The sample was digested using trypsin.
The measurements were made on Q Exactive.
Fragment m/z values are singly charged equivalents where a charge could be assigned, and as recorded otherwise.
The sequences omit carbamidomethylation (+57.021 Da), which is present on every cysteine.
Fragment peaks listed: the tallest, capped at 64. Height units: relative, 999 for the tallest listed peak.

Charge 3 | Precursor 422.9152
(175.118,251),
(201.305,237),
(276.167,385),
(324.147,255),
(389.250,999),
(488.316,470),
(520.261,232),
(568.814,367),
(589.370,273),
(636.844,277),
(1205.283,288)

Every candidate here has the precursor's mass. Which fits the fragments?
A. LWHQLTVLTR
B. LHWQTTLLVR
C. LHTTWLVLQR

Option A. Ion types: b and y; matched: 5 for A, 1 for B and 1 for C.

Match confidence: confident
Fragment assignments:
389.250	y3
488.316	y4
276.167	y2
568.814	y9-17^2+
589.370	y5
324.147	WH internal
175.118	y1